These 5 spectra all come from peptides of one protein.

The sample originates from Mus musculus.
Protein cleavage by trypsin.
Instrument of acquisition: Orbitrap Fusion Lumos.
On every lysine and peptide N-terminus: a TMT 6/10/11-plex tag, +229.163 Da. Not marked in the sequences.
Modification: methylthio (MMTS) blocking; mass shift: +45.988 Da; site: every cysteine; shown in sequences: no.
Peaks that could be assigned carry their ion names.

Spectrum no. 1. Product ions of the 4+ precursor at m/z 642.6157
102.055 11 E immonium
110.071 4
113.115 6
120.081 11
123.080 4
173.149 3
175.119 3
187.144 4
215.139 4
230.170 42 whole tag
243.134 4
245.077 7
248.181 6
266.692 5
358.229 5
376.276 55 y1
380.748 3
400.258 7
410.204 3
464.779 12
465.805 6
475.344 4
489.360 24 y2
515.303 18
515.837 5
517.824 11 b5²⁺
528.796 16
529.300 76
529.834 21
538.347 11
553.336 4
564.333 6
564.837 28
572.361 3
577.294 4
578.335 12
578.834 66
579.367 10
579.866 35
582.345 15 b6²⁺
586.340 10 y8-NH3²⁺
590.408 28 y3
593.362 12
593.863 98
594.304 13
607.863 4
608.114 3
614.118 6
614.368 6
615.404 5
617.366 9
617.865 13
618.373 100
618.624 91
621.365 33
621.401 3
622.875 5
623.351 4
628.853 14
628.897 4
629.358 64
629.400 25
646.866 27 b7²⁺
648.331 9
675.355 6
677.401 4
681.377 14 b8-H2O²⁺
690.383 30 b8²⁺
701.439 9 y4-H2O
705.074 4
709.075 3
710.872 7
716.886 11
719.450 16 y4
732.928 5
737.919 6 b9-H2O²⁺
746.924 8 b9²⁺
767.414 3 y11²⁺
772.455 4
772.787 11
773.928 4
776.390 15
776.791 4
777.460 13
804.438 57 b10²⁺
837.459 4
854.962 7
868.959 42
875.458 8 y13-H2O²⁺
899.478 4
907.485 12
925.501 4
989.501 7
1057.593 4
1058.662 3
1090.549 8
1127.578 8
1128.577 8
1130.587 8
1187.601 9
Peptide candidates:
1. VKNAYEESLDQLETLK: highly likely, 90%

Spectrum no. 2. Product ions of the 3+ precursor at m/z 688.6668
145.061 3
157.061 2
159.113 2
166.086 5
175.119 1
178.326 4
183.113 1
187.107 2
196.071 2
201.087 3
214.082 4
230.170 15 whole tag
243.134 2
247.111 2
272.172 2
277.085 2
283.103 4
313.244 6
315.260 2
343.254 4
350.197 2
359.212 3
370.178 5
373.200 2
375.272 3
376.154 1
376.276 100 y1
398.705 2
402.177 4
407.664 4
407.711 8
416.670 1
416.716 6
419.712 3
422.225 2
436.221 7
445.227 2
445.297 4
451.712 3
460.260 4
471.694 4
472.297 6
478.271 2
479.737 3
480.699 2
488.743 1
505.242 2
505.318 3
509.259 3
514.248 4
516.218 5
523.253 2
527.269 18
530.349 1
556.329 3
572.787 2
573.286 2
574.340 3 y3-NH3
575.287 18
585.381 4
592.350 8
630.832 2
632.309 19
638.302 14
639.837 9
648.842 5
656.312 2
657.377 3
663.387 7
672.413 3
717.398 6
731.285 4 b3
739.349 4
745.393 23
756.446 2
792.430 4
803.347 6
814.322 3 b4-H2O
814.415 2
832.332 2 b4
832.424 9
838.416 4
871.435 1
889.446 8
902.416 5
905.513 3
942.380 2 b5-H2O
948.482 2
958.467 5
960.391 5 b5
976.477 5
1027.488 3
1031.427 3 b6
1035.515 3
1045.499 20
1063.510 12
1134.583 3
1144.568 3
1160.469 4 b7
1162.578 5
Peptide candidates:
1. Y[Phospho]EETQAELEASQK: highly likely, 95%

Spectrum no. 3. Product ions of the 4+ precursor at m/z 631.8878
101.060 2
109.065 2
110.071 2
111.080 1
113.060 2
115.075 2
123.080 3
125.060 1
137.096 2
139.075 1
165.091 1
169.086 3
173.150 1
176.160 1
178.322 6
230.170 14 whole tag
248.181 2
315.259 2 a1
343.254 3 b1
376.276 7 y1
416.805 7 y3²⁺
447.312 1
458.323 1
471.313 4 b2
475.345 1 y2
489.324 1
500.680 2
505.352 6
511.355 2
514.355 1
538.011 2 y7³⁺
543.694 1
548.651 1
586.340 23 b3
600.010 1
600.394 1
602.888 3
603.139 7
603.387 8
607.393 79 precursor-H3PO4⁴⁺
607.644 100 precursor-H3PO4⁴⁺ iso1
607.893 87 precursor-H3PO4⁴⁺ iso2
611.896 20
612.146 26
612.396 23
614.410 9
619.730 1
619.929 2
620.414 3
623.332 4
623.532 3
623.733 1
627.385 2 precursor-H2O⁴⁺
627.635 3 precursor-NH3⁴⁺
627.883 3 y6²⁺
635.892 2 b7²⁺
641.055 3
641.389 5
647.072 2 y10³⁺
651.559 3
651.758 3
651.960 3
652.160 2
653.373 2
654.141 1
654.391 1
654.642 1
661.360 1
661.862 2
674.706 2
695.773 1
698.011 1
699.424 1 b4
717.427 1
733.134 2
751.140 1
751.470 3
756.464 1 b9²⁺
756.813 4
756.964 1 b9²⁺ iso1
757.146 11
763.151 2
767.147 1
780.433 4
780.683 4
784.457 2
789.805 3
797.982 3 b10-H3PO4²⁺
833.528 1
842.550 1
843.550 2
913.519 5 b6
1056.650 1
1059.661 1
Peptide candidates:
1. LQDLVDKLQT[Phospho]KVK: almost certain, 99%

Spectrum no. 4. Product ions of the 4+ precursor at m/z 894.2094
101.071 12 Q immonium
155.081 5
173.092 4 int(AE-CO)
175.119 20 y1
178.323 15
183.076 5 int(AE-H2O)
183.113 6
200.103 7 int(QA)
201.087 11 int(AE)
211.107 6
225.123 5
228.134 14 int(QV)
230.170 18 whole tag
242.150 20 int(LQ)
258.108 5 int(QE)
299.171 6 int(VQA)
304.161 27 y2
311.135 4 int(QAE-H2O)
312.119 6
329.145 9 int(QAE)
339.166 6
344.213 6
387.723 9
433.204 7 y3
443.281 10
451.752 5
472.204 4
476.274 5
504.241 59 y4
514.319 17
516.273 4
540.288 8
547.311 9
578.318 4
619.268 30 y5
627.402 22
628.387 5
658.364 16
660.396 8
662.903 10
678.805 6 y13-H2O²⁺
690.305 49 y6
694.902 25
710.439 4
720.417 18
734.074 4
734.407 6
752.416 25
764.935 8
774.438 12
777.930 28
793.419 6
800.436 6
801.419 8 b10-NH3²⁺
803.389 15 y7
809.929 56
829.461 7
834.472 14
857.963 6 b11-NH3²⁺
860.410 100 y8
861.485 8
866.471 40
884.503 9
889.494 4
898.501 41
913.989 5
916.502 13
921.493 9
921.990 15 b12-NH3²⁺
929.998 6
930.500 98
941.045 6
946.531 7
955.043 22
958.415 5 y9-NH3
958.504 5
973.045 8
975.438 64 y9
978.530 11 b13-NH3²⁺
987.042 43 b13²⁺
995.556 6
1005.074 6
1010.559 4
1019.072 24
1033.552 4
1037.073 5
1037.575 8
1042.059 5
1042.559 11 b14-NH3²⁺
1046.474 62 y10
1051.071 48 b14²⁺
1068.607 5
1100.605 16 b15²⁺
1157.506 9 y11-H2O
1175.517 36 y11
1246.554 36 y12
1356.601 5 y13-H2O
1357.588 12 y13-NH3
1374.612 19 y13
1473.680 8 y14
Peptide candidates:
1. MVALMQEKNDLQLQVQAEADGLADAEER: almost certain, 99%

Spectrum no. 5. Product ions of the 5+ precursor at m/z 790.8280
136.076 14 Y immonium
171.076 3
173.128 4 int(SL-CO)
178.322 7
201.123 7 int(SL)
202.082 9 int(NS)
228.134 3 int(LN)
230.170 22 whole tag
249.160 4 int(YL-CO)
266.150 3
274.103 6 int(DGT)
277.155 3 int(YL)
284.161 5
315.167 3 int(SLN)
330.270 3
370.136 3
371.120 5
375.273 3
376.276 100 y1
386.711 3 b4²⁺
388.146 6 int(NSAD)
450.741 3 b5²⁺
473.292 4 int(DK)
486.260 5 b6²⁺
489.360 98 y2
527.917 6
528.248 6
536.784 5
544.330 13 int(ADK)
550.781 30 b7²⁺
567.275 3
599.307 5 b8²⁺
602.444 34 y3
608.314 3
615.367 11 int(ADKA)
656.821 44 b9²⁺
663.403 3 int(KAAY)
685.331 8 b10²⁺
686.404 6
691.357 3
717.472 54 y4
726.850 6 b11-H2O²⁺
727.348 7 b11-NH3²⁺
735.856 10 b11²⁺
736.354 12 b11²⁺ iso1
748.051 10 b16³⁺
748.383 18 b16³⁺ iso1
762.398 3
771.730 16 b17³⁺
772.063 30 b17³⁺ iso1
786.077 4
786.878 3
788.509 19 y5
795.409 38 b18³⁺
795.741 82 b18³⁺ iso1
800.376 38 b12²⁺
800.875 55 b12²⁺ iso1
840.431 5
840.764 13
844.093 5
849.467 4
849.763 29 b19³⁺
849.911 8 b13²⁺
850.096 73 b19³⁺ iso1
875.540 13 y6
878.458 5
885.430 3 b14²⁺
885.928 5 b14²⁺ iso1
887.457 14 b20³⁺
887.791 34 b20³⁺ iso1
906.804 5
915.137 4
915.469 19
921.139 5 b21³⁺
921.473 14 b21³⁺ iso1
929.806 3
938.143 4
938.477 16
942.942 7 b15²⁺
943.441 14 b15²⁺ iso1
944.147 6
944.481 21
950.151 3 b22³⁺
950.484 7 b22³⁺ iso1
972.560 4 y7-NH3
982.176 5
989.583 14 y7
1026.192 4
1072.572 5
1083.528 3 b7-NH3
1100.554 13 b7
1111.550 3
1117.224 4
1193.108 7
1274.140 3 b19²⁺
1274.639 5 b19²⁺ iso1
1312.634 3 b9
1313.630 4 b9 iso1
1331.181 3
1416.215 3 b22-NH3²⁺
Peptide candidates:
1. QREEQAEPDGTEVADKAAYLTSLNSADLLK: almost certain, 99%

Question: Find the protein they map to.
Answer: Myosin-4 (Myh4, Q5SX39).